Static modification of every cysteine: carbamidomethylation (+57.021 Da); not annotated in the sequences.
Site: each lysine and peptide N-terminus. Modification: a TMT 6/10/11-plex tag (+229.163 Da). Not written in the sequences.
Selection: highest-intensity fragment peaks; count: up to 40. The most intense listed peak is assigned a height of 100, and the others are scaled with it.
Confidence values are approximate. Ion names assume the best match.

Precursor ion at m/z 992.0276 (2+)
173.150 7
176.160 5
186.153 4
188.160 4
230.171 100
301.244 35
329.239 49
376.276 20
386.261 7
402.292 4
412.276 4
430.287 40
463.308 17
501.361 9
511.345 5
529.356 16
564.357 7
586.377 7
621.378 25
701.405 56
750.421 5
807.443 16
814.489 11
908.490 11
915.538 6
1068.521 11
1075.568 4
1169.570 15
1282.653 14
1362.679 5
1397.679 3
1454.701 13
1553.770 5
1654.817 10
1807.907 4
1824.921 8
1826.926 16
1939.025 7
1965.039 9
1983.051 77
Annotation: 376.276 [y1], 463.308 [y2], 564.357 [y3], 621.378 [y4], 750.421 [y5], 807.443 [y6], 908.490 [y7], 1068.521 [y8], 1169.570 [y9], 1282.653 [y10], 1397.679 [y11], 1454.701 [y12], 1553.770 [y13], 1654.817 [y14], 329.239 [b1], 430.287 [b2], 529.356 [b3], 586.377 [b4], 701.405 [b5], 814.489 [b6], 915.538 [b7], 1075.568 [b8], 1362.679 [b11], 412.276 [b2-H2O], 511.345 [b3-H2O], 301.244 [a1], 402.292 [a2], 501.361 [a3], 1983.051 [precursor], 230.171 [tag ion]
Ranking: {"VTVGDITCTGEGTSK": "firm, 99%"}
Formula: C77[13C]8H145N19[15N]2O30S | Monoisotopic mass: 1982.0396 Da | Bonds covered: 14 of 14 | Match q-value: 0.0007 | Protein: Interferon-inducible double-stranded RNA-dependent protein kinase activator A (PRKRA, O75569) | Residues: 70-84 | Taxon: Homo sapiens | Measured neutral mass: 1982.041 Da

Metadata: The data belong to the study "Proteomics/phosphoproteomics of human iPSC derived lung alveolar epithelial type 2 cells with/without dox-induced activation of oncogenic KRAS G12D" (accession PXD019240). The sample analysed here came from Homo sapiens. The sample: strain: iPSC line with NKX2-1 GFP and SFTPC tdTomato reporters; material: iPSC-derived alveolar epithelial type 2 cells; genotype: doxycycline-inducible KRAS G12D in AAVS1; extract: whole proteome; tmt mix: doxycycline vs vehicle. Digestion was done with trypsin. These spectra were measured on Q Exactive HF-X. Processing: isotope clusters collapsed and converted to charge 1; other peaks left as measured.